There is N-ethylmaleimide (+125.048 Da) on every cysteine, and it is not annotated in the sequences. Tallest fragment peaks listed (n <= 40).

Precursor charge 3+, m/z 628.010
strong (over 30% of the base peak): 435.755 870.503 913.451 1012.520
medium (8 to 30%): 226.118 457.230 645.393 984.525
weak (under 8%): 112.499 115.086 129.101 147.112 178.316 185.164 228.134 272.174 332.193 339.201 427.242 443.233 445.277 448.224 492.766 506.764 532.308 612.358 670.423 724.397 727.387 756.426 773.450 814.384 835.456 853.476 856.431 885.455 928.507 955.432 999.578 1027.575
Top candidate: VIRGWDEGVPQLSLGQK
Match confidence: 0.99
Close rivals: none in contention
Modified residues: none
Formula: C84H136N24O25
Calculated monoisotopic mass: 1881.0108 Da
Backbone bonds with an ion: 11 of 16
Precursor neutral mass: 1881.008 Da
Residues whose order the peaks leave open: V1-W5, G15-Q16
Fragment ions: 147.112 y1; 332.193 y3; 445.277 y4; 532.308 y5; 645.393 y6; 773.450 y7; 870.503 y8; 435.755 y8 2+; 612.358 b5; 727.387 b6; 856.431 b7; 913.451 b8; 457.230 b8 2+; 1012.520 b9; 506.764 b9 2+; 129.101 y1-H2O; 756.426 y7-NH3; 853.476 y8-NH3; 427.242 y8-NH3 2+; 448.224 b8-H2O 2+; 185.164 a2; 885.455 a8; 984.525 a9; 226.118 internal-PQ; 339.201 internal-PQL

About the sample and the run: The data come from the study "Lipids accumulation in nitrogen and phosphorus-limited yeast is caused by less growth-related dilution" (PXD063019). Species in the dataset: Yarrowia lipolytica and Rhodotorula toruloides. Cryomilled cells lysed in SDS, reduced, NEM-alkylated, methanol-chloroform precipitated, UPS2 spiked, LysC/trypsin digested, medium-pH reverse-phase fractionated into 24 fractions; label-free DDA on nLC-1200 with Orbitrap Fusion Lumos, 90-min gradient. Conditions of this sample: strain: IFO0880; material: cells; method: label-free data-dependent acquisition, Orbitrap Fusion Lumos. Proteolytic enzyme: trypsin. For these spectra the fragmentation method was HCD.